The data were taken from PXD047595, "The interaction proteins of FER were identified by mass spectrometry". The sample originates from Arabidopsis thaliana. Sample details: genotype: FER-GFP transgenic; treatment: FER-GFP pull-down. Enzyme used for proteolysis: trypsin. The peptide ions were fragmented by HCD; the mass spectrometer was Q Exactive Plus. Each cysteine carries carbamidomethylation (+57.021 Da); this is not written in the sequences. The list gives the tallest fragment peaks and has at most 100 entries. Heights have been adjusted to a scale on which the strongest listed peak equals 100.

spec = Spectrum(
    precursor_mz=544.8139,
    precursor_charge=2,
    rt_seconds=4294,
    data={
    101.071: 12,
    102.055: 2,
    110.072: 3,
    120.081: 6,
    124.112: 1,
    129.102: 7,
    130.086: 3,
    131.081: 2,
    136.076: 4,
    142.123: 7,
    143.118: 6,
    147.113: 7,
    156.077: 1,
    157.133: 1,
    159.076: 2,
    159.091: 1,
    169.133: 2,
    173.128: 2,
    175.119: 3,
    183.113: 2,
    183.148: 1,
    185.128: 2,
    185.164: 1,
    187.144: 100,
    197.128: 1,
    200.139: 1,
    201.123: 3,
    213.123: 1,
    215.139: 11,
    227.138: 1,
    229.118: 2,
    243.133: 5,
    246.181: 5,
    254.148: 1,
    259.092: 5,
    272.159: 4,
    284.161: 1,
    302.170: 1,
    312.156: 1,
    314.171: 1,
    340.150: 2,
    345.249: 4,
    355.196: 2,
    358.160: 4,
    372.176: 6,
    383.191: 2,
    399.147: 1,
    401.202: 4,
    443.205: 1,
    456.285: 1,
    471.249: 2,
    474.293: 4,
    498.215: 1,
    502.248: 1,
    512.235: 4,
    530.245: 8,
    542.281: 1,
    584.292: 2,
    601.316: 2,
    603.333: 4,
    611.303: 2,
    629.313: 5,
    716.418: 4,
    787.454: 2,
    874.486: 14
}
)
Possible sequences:
- TISALEEVVK | high
Chemical formula: C48H85N11O17
Cleavages seen: 8 of 9
Termini: one end was not made by the enzyme
Order not shown by the fragments: T1-I2
Peak identities:
imm(E): 102.055
y1-H2O: 129.102
y1-NH3: 130.086
internal SA-CO: 131.081
y1: 147.113
internal AL-CO: 157.133
internal SA: 159.076
internal IS-CO: 173.128
internal IS-H2O: 183.113
internal AL: 185.128
a2: 187.144
b2-H2O: 197.128
internal IS: 201.123
b2: 215.139
internal EV: 229.118
internal LE: 243.133
y2: 246.181
internal ISA-H2O: 254.148
internal EE: 259.092
internal ISA: 272.159
b3-H2O: 284.161
b3: 302.170
internal ALE: 314.171
internal EEV-H2O: 340.150
y3: 345.249
b4-H2O: 355.196
internal EEV: 358.160
internal LEE: 372.176
internal SALE: 401.202
y4-H2O: 456.285
y4: 474.293
y5: 603.333
y6: 716.418
y7: 787.454
y8: 874.486